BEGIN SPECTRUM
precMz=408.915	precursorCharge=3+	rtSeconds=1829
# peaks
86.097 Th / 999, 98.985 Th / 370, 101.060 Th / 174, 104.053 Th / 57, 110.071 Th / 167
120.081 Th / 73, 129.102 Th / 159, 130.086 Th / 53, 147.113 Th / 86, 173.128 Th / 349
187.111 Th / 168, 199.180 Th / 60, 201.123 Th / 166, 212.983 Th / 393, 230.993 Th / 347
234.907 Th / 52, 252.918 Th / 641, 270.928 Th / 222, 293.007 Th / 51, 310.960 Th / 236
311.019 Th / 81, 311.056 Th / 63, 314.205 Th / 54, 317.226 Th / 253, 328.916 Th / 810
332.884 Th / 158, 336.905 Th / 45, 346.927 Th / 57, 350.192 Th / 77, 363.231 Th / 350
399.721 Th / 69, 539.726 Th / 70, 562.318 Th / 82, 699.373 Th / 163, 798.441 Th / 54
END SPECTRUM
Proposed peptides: {"LSLLVHNTSLK": "confident, 99%"}
Monoisotopic mass: 1223.7238 Da; Bond coverage: 6 of 10; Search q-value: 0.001; Measured neutral mass: 1223.723 Da; Stretches of unproven order: L1-S2, N7-L10
Fragment assignments:
86.097	Imm-L/I
110.071	Imm-H
129.102	y1-18
130.086	y1-17
147.113	y1
173.128	a2
201.123	b2
314.205	b3
350.192	y6^2+
399.721	y7^2+
562.318	y5
699.373	y6
798.441	y7

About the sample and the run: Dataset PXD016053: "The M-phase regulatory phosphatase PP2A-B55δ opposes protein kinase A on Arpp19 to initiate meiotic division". The material is from Xenopus laevis. The proteins were cleaved with trypsin. For these measurements the instrument was Q Exactive Plus.